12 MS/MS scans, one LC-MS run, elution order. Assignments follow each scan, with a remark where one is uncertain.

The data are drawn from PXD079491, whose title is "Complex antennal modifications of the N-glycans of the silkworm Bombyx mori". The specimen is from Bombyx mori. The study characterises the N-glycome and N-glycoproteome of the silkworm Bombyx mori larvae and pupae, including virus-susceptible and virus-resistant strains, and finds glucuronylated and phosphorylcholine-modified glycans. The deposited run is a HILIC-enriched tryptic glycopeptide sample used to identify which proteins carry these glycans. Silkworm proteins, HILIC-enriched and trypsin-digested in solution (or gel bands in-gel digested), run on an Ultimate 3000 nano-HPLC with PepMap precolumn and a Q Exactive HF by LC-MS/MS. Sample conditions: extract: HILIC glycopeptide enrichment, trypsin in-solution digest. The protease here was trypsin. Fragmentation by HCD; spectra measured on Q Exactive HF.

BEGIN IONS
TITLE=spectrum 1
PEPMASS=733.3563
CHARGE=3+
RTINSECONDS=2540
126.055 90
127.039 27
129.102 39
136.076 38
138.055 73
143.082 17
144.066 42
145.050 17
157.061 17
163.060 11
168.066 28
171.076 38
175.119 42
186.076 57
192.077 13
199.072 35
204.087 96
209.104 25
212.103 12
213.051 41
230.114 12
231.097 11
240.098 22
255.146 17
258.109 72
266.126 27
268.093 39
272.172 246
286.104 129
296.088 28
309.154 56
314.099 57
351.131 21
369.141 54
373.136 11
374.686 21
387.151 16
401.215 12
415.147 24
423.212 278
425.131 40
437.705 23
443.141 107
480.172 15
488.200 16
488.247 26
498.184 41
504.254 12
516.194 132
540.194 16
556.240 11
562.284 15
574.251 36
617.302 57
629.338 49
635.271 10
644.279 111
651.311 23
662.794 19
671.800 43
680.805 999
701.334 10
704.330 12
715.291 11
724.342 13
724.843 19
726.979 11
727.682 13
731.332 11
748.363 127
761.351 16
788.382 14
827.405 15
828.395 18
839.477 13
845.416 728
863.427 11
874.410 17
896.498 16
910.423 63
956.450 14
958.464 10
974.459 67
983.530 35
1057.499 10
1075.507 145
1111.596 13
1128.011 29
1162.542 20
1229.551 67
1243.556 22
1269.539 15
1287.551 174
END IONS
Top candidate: AHQQNAENH[+57.0215]QSGPIPGGSGVR
Posterior probability: 15%
Alternatives: [+57.0215]-AHQQNAENHQSGPIPGGSGVR (confidence 10%); something unlisted (confidence 75%)
The site of the modification is ambiguous.
Ions assigned for the first candidate:
  175.119 y1
  209.104 b2
  401.215 y4-NH3
  629.338 y7
  727.682 precursor-NH3 3+
  839.477 y9
  896.498 y10
  983.530 y11
  1111.596 y12

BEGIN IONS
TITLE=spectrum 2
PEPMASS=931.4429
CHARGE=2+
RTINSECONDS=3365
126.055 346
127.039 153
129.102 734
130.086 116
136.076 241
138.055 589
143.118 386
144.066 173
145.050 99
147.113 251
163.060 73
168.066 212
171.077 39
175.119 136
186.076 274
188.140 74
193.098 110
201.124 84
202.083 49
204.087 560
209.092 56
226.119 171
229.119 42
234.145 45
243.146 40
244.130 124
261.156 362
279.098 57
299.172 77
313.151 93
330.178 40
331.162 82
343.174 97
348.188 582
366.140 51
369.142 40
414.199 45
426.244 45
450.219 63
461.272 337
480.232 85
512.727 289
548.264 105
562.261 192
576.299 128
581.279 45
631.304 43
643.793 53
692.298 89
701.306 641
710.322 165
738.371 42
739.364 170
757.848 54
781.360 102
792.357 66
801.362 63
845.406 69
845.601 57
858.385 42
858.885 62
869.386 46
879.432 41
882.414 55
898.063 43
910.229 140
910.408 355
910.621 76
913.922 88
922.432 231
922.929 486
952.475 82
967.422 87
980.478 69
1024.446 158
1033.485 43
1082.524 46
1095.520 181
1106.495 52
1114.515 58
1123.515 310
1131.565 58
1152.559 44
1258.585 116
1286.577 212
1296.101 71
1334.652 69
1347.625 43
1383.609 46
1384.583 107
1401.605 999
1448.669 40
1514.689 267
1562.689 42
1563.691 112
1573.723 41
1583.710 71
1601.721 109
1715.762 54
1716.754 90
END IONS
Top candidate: RGEHTEAEGGVYDISNK
Posterior probability: 99%
Alternatives: n/a
Share of listed intensity explained: 64%
Ions assigned:
  129.102 y1-H2O
  130.086 y1-NH3
  136.076 Imm-Y
  147.113 y1
  201.124 int IS
  202.083 int SN
  229.119 int DI
  243.146 y2-H2O
  244.130 y2-NH3
  261.156 y2
  279.098 int YD
  330.178 y3-H2O
  331.162 y3-NH3
  343.174 b3
  348.188 y3
  461.272 y4
  480.232 b4
  512.727 b10 2+
  562.261 b11 2+
  576.299 y5
  581.279 b5
  643.793 b12 2+
  701.306 b13 2+
  710.322 b6
  739.364 y6
  757.848 b14 2+
  781.360 b7
  792.357 b15-H2O 2+
  801.362 b15 2+
  858.385 b16 2+
  858.885 b16 2+ iso1
  882.414 a8
  910.408 b8
  922.432 precursor-H2O 2+
  922.929 precursor-NH3 2+
  952.475 y9
  967.422 b9
  1024.446 b10
  1095.520 a11
  1106.495 b11-NH3
  1123.515 b11
  1152.559 y11
  1258.585 a12
  1286.577 b12
  1384.583 b13-NH3
  1401.605 b13
  1514.689 b14
  1573.723 a15
  1583.710 b15-H2O
  1601.721 b15
  1715.762 b16
  1716.754 b16 iso1

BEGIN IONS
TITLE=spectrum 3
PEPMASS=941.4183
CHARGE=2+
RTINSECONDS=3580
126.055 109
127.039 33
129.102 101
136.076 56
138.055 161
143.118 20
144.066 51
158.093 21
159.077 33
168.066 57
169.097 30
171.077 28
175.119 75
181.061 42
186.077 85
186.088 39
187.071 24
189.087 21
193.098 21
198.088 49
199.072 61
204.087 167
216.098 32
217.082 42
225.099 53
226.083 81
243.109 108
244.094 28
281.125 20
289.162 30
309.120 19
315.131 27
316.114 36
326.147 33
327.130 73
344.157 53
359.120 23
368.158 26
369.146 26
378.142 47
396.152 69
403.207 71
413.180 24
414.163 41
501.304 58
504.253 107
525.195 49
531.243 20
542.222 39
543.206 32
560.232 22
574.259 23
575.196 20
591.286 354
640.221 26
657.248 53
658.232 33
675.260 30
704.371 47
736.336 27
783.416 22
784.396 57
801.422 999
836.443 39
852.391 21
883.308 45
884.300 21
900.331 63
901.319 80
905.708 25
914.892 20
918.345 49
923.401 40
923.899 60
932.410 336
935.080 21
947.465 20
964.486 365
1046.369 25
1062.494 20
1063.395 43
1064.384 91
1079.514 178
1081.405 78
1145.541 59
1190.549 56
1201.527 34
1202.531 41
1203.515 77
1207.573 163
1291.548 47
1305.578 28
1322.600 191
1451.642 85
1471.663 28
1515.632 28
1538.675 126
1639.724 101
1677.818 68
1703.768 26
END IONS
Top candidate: no peptide assigned

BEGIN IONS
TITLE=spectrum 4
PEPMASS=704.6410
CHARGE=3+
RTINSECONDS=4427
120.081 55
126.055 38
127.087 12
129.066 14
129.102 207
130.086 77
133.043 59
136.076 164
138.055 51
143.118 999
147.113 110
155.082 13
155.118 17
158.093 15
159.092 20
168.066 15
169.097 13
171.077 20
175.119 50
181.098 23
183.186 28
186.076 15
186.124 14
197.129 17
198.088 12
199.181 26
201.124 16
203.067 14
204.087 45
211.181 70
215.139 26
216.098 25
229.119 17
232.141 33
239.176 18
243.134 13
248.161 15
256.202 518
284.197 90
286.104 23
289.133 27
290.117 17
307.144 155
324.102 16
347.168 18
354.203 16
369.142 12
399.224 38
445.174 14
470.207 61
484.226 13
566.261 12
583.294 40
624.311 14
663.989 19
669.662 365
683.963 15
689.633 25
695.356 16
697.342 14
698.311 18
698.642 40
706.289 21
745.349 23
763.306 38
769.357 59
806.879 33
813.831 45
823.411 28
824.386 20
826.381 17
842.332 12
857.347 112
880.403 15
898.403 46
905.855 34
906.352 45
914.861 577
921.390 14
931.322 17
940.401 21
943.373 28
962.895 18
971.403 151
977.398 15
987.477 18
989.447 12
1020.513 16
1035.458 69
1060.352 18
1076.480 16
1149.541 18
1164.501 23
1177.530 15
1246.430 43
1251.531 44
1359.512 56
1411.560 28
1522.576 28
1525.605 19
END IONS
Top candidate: [+57.0215]-LLDSTNC[+57.0215]SEHEGELYC[+57.0215]K
Posterior probability: 85%
Alternatives: something unlisted (confidence 15%)
Share of listed intensity explained: 71%
Ions assigned:
  129.102 y1-H2O
  130.086 y1-NH3
  133.043 Imm-C(cam)
  136.076 Imm-Y
  143.118 a1
  147.113 y1
  198.088 int TN-H2O
  201.124 int LD-CO
  203.067 int DS
  215.139 int EL-CO
  216.098 int TN
  229.119 int LD
  243.134 int EL
  256.202 a2
  284.197 b2
  289.133 y2-H2O
  290.117 y2-NH3
  307.144 y2
  324.102 int YC[+57.0215]
  399.224 b3
  470.207 y3
  566.261 y4-NH3
  583.294 y4
  698.642 precursor-H2O 3+
  706.289 y11 2+
  763.306 y12 2+
  769.357 y6
  813.831 y13 2+
  857.347 y14 2+
  898.403 y7
  905.855 y15-H2O 2+
  906.352 y15-NH3 2+
  914.861 y15 2+
  962.895 y16-NH3 2+
  971.403 y16 2+
  1035.458 y8
  1164.501 y9
  1251.531 y10
  1411.560 y11
  1525.605 y12

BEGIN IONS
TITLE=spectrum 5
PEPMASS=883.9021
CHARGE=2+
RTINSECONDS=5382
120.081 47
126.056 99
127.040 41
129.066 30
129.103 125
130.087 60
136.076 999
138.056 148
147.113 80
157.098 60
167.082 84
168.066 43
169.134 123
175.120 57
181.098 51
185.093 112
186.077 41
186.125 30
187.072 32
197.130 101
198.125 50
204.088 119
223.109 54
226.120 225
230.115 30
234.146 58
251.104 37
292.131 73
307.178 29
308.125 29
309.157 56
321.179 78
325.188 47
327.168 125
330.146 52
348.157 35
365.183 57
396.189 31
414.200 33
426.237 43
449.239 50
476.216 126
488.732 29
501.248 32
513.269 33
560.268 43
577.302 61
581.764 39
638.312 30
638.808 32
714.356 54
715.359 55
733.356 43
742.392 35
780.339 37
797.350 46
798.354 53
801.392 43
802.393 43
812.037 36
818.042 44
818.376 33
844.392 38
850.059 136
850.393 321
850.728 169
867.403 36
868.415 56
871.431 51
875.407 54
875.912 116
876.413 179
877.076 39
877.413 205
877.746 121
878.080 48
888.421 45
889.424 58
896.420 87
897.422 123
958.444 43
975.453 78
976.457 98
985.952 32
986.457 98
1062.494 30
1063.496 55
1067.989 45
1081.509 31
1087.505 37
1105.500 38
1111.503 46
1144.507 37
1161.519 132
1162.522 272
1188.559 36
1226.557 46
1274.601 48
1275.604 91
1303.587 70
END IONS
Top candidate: YSNVDTTDEGAIYYR
Posterior probability: 90%
Alternatives: n/a
Share of listed intensity explained: 19%
Ions assigned:
  136.076 Imm-Y
  175.120 y1
  223.109 a2
  251.104 b2
  501.248 y3
  742.392 y6
  871.431 y7
  986.457 y8
  1087.505 y9
  1188.559 y10
  1303.587 y11

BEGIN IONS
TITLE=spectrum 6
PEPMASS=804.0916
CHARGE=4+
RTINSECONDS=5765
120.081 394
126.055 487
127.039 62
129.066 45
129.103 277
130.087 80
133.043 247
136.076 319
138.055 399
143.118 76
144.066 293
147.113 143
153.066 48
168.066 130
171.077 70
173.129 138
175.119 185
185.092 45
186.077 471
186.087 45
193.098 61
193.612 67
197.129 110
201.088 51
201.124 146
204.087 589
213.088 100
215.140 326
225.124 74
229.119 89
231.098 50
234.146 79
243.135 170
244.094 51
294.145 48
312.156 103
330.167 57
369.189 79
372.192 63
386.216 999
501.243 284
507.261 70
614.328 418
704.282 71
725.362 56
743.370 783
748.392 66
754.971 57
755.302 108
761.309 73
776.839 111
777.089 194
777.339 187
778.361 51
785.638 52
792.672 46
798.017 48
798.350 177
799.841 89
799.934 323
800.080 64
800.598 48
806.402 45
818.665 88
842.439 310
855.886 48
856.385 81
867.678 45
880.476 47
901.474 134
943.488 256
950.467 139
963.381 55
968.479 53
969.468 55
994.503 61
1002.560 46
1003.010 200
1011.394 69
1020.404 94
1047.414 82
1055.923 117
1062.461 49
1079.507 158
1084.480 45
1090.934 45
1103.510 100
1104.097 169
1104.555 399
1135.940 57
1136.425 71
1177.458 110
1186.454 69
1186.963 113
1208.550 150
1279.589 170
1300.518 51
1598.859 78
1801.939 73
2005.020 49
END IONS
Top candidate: ELFC[+57.0215]N[+0.9840]GKPDC[+57.0215]KDESDENAC[+57.0215]TVELDPNR
Posterior probability: 80%
Alternatives: something unlisted (confidence 20%)
Ions assigned:
  120.081 Imm-F
  133.043 Imm-C(cam)
  175.119 y1
  193.612 y3 2+
  215.140 a2
  225.124 b2-H2O
  243.135 b2
  312.156 int TVE-H2O
  330.167 int TVE
  369.189 y3-NH3
  372.192 y6 2+
  386.216 y3
  501.243 y4
  614.328 y5
  704.282 b18 3+
  725.362 y6-H2O
  743.370 y6
  799.841 precursor-NH3 4+
  842.439 y7
  943.488 y8
  963.381 b16 2+
  1011.394 b17-H2O 2+
  1020.404 b17 2+
  1047.414 b18-NH3 2+
  1055.923 b18 2+
  1062.461 b9
  1103.510 y9
  1135.940 b19 2+
  1177.458 b20-H2O 2+
  1186.454 b20 2+
  1186.963 b20 2+ iso1
  1300.518 b22 2+

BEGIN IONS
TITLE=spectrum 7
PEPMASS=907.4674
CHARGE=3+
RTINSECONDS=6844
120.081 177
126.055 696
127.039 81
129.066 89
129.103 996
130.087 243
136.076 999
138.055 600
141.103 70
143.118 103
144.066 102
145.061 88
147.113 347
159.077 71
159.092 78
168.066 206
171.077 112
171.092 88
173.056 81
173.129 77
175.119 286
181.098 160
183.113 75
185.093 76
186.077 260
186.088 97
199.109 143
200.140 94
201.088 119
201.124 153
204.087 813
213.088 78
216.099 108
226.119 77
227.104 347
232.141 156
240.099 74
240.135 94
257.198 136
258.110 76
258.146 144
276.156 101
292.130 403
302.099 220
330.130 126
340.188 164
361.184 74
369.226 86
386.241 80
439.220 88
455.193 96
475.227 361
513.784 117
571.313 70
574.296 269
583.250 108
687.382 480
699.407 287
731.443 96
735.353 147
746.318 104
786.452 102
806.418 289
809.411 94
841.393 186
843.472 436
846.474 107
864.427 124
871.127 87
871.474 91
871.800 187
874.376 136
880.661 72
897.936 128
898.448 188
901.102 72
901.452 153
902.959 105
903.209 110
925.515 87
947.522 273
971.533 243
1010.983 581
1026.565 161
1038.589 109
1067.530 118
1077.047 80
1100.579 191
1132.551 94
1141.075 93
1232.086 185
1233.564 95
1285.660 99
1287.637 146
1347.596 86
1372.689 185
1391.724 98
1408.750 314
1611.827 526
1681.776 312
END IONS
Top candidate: KKAEELPEIPDYERPDLEQYEK as its M+1 isotope
Posterior probability: 99%
Alternatives: n/a
Share of listed intensity explained: 31%
Ions assigned:
  129.103 b2 2+
  130.087 y1-NH3
  136.076 Imm-Y
  147.113 y1
  257.198 b2
  258.146 y2-H2O
  276.156 y2
  330.130 int AEE
  340.188 int ELP
  439.220 y3
  699.407 b6
  735.353 y11 2+
  809.411 y6
  841.393 y13 2+
  864.427 y21 3+
  897.936 y14 2+
  901.452 precursor-NH3 3+
  1010.983 y16 2+
  1038.589 b9
  1067.530 y17 2+
  1077.047 b18 2+
  1141.075 b19 2+
  1232.086 y20 2+
  1681.776 y13

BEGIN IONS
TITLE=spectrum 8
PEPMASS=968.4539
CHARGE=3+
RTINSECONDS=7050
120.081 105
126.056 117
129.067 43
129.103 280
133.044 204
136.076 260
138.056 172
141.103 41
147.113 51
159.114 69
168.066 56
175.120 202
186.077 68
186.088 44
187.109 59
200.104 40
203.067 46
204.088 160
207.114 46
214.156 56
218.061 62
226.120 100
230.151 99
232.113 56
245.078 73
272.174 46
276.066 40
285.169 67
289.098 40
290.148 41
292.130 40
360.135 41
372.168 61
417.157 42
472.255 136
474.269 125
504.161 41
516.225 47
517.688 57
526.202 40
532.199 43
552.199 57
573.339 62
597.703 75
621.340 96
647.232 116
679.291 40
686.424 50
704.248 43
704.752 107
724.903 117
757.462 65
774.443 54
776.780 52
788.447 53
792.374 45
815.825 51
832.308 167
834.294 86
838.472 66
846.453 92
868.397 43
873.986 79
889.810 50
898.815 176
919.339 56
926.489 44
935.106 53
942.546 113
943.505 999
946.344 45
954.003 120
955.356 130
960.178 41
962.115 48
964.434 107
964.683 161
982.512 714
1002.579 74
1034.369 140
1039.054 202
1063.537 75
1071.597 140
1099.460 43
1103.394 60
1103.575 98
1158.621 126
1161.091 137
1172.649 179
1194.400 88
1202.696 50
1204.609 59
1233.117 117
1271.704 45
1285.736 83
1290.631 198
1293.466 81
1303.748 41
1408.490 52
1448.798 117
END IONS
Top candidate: RQPDQNEC[+57.0215]AGC[+57.0215]GQELSEGQALVALDR as its M+2 isotope
Posterior probability: 90%
Alternatives: n/a
Share of listed intensity explained: 13%
Ions assigned:
  133.044 Imm-C(cam)
  175.120 y1
  285.169 b2
  290.148 y2
  474.269 y4
  573.339 y5
  686.424 y6
  757.462 y7
  815.825 b14 2+
  868.397 b7
  942.546 y9
  962.115 precursor-NH3 3+
  1099.460 b9
  1158.621 y11
  1271.704 y12

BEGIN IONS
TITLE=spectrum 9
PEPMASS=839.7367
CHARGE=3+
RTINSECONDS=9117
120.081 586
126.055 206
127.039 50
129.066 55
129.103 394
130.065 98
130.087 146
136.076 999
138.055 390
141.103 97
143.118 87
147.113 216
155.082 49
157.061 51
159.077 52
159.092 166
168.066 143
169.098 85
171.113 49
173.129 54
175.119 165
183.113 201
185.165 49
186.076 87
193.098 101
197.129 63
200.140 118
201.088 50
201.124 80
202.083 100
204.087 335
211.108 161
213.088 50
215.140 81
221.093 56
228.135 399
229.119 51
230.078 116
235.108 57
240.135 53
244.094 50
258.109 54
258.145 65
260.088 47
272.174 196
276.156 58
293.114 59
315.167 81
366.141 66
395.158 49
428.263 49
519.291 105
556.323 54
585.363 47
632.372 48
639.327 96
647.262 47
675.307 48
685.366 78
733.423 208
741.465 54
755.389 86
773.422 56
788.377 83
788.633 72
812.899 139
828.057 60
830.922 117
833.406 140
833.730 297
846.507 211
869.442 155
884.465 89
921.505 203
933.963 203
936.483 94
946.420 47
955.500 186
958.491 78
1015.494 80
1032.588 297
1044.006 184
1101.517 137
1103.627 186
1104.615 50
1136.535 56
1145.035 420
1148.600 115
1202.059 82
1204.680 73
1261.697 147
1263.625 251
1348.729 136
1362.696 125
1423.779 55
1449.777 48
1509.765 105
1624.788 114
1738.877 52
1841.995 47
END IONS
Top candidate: LNSDGYELDFVDDYERPVLEK as its M+1 isotope
Posterior probability: 99%
Alternatives: n/a
Share of listed intensity explained: 50%
Ions assigned:
  120.081 Imm-F
  129.103 y1-H2O
  130.087 y1-NH3
  136.076 Imm-Y
  147.113 y1
  193.098 int GY-CO
  197.129 int PV
  200.140 a2
  201.124 int LD-CO
  202.083 int NS
  211.108 b2-NH3
  221.093 int GY
  228.135 b2
  229.119 int LD
  258.145 y2-H2O
  260.088 int SDG
  276.156 y2
  293.114 int YE
  315.167 b3
  585.363 y5
  741.465 y6
  755.389 y12 2+
  812.899 y13 2+
  833.406 precursor-H2O 3+
  833.730 precursor-NH3 3+
  869.442 y14 2+
  933.963 y15 2+
  1015.494 y16 2+
  1044.006 y17 2+
  1101.517 y18 2+
  1145.035 y19 2+
  1148.600 y9
  1202.059 y20 2+
  1263.625 y10
  1362.696 y11
  1509.765 y12
  1624.788 y13

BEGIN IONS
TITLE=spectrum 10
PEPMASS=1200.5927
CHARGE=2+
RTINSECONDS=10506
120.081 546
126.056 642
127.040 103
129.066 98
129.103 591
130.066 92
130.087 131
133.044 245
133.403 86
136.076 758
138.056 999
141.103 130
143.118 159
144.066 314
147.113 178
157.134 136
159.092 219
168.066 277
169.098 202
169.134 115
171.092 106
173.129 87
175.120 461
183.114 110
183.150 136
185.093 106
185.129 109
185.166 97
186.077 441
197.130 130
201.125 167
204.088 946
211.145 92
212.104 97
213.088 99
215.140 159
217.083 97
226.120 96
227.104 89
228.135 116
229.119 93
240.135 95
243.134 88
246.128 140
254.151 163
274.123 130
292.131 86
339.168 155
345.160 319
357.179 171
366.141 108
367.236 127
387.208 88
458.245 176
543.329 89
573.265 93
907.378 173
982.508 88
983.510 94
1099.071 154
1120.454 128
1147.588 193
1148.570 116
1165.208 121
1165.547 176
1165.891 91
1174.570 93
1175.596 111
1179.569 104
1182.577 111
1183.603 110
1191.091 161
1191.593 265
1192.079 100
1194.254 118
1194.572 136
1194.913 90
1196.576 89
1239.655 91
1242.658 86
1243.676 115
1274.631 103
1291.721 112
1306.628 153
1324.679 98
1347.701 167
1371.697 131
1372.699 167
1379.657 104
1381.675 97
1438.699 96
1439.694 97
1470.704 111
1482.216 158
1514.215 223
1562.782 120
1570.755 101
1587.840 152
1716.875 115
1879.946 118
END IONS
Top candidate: EVQYYESKEFLEYFSPAIR as its M+2 isotope
Posterior probability: 60%
Alternatives: something unlisted (confidence 40%)
Ions assigned:
  120.081 Imm-F
  136.076 Imm-Y
  175.120 y1
  201.125 a2
  229.119 b2
  339.168 b3-H2O
  357.179 b3
  543.329 y5
  982.508 y8
  983.510 y8 iso1
  1242.658 y10
  1371.697 y11
  1372.699 y11 iso1

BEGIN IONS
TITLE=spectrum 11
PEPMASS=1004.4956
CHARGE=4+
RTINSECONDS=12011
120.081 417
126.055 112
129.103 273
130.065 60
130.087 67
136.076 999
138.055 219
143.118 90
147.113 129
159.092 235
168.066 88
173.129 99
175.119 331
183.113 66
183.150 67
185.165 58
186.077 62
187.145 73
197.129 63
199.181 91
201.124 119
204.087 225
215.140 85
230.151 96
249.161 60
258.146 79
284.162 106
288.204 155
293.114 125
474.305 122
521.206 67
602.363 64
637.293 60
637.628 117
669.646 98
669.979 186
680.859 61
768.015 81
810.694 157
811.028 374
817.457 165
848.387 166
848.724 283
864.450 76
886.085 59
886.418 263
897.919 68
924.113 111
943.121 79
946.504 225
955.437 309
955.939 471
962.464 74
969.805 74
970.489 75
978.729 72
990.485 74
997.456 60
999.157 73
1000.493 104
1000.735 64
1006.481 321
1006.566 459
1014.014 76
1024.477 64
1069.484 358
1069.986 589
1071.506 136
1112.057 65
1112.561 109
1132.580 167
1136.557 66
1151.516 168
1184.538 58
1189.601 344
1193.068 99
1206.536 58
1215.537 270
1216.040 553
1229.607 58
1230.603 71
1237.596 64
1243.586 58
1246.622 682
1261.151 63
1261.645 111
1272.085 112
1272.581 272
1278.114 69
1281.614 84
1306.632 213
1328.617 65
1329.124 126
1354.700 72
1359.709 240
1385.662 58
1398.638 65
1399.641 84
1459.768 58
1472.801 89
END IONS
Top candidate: GPH[+57.0215]NC[+57.0215]HVSLTTHPAEVDPMYEIIIGGWENTQSVIR
Posterior probability: 20%
Alternatives: GPHNC[+57.0215]H[+57.0215]VSLTTHPAEVDPMYEIIIGGWENTQSVIR (confidence 20%); GPHNC[+57.0215]HVSLTTH[+57.0215]PAEVDPMYEIIIGGWENTQSVIR (confidence 15%); something unlisted (confidence 45%)
The site of the modification is ambiguous.
Ions assigned for the first candidate:
  136.076 Imm-Y
  159.092 Imm-W
  175.119 y1
  288.204 y2
  474.305 y4
  521.206 int PMYE
  602.363 y5
  637.293 b17 3+
  637.628 b17 3+ iso1
  669.646 b18 3+
  669.979 b18 3+ iso1
  810.694 b21 3+
  811.028 b21 3+ iso1
  817.457 y7
  848.387 b15 2+
  886.085 b23 3+
  897.919 b16 2+
  946.504 y8
  955.437 b17 2+
  955.939 b17 2+ iso1
  1069.484 b19 2+
  1069.986 b19 2+ iso1
  1132.580 y9
  1189.601 y10
  1206.536 b21-H2O 2+
  1215.537 b21 2+
  1216.040 b21 2+ iso1
  1246.622 y11
  1272.085 b22 2+
  1272.581 b22 2+ iso1
  1328.617 b23 2+
  1329.124 b23 2+ iso1
  1359.709 y12
  1398.638 b12
  1399.641 b12 iso1
  1472.801 y13

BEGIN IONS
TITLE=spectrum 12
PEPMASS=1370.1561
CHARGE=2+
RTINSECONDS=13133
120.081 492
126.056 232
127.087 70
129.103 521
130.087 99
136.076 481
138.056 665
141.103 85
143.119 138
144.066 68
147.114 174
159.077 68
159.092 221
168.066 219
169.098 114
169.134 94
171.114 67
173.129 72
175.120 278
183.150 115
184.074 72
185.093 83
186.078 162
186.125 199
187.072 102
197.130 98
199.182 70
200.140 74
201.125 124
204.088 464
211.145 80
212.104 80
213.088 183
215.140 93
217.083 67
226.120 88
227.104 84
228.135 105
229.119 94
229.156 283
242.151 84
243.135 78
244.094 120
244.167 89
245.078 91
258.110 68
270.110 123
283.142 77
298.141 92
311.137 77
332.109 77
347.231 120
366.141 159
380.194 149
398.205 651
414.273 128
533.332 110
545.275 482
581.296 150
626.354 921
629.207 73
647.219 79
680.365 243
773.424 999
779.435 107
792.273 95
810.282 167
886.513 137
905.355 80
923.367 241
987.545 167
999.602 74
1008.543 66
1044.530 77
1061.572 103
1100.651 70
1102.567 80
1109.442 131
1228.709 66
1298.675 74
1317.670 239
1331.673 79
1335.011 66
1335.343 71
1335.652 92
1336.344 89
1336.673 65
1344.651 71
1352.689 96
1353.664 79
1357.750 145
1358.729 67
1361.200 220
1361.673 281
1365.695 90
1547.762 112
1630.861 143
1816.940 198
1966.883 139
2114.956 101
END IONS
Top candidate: GETDDEYIWC[+57.0215]IEQTLIFPDGKPL
Posterior probability: 99%
Alternatives: n/a
Share of listed intensity explained: 39%
Ions assigned:
  120.081 Imm-F
  136.076 Imm-Y
  159.077 a2
  159.092 Imm-W
  187.072 b2
  211.145 y2-H2O
  229.156 y2
  270.110 b3-H2O
  332.109 int TDD
  398.205 int PDGK
  414.273 y4
  626.354 y6
  629.207 b6-H2O
  647.219 b6
  773.424 y7
  792.273 b7-H2O
  810.282 b7
  886.513 y8
  905.355 b8-H2O
  923.367 b8
  1102.567 y18-H2O 2+
  1109.442 b9
  1228.709 y11
  1357.750 y12
  1630.861 y14
  1816.940 y15
  1966.883 b16